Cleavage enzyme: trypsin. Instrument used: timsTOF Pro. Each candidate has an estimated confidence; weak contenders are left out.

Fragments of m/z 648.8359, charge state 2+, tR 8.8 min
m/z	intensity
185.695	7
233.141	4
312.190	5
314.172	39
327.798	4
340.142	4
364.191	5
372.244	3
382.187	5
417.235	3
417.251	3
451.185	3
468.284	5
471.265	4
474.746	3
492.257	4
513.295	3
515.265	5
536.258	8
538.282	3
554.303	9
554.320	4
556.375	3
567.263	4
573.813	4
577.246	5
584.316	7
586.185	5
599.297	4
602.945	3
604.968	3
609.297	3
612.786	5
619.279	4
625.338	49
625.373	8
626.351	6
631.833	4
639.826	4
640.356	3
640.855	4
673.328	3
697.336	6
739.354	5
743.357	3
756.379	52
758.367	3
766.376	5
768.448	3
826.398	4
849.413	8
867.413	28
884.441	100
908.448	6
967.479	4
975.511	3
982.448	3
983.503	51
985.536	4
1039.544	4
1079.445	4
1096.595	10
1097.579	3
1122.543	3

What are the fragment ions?
y(3): 417.251
y(4): 554.303
y(5): 625.338
y(6): 756.379
y(7): 884.441
y(8): 983.503
y(8)^2: 492.257
y(9): 1096.595
y(10)^2: 584.316
b(3): 314.172
b(10): 1122.543
y(6)-NH3: 739.354
y(7)-NH3: 867.413
b(9)-H2O: 975.511
parent-H2O^2: 639.826
internal MAH: 340.142

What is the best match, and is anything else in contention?
EALVQMAHLER, secure

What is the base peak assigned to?
Peak at m/z 884.441, assigned y(7): the last 7 residues (QMAHLER), charge 1+.